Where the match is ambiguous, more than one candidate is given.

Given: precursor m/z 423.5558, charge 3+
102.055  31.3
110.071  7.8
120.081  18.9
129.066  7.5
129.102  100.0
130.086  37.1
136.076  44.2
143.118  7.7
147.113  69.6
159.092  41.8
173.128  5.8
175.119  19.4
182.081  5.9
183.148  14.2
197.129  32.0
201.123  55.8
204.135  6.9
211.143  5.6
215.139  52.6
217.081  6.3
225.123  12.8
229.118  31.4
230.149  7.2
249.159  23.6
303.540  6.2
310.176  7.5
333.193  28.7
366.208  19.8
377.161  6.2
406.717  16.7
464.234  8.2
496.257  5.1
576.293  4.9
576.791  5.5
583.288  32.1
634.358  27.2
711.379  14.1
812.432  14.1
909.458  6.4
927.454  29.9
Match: VEIDTKSYWK - very high
PTMs: none
Elemental formula: C59H89N13O18
Mass error: +0.6 ppm
Bonds covered: 8 of 9
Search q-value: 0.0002
Measured neutral mass: 1267.646 Da
Ions assigned:
102.055	imm(E)
129.102	y1-H2O
130.086	y1-NH3
136.076	imm(Y)
147.113	y1
159.092	imm(W)
201.123	a2
217.081	internal DT
229.118	b2
230.149	internal TK
333.193	y2
406.717	y6²⁺
464.234	y7²⁺
496.257	y3
576.293	y9-H2O²⁺
576.791	y9-NH3²⁺
583.288	y4
711.379	y5
812.432	y6
909.458	y7-H2O
927.454	y7

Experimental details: Biological source: Homo sapiens. The sample: material: aortic valve leaflet; extract: 4 M guanidine hydrochloride extract (core matrisome), deglycosylated. Proteins were subjected to digestion with trypsin. Setup: Q Exactive HF, HCD.